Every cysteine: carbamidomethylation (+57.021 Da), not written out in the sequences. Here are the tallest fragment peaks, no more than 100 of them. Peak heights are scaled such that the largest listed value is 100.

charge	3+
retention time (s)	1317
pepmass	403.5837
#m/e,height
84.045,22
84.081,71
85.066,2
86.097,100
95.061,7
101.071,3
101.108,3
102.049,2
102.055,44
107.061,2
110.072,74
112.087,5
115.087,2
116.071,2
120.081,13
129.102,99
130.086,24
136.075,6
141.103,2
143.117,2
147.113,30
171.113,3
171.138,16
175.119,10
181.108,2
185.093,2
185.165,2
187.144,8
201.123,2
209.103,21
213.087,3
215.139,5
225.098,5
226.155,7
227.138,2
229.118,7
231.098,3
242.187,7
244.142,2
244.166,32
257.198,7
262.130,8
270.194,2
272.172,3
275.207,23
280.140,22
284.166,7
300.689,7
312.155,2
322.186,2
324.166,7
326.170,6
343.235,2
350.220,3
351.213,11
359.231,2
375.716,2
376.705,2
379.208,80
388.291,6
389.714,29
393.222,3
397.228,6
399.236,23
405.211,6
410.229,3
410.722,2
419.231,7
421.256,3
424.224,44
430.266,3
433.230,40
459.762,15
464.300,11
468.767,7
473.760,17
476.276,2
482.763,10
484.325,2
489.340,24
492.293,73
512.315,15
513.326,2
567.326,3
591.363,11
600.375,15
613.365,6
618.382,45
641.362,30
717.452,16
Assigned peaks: [(147.11, "y1"), (275.21, "y2"), (388.29, "y3"), (489.34, "y4"), (618.38, "y5"), (717.45, "y6"), (359.23, "y6^2+"), (209.10, "b2"), (280.14, "b3"), (379.21, "b4"), (492.29, "b5"), (591.36, "b6"), (129.10, "y1-18"), (130.09, "y1-17"), (257.20, "y2-18"), (600.38, "y5-18"), (300.69, "y5-18^2+"), (350.22, "y6-18^2+"), (262.13, "b3-18"), (181.11, "a2"), (351.21, "a4"), (464.30, "a5"), (143.12, "internal-AV-28"), (171.11, "internal-AV"), (187.14, "internal-TI-28"), (201.12, "internal-VE-28"), (213.09, "internal-ET-18"), (215.14, "internal-TI"), (229.12, "internal-VE"), (231.10, "internal-ET"), (242.19, "internal-IK"), (343.24, "internal-TIK"), (84.05, "immonium E-18"), (84.08, "immonium K-17"), (86.10, "immonium L/I"), (101.11, "immonium K"), (102.06, "immonium E"), (110.07, "immonium H")]
Best match: HAAVLVETIKK (confidence 0.99)
PTMs: none
Theoretical neutral mass: 1207.7289 Da
Precursor error: +0.3 ppm
Explained intensity: 67%
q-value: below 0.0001

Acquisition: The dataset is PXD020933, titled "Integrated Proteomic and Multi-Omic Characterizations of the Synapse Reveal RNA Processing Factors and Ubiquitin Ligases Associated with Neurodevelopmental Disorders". The study covers Homo sapiens and Mus musculus. Sample conditions: strain: hiPSC-derived induced neurons; material: induced neurons; time: 3 weeks; extract: postsynaptic density fraction. Proteins were cut into peptides with trypsin. For these measurements the instrument was Q Exactive and fragmentation was done by HCD.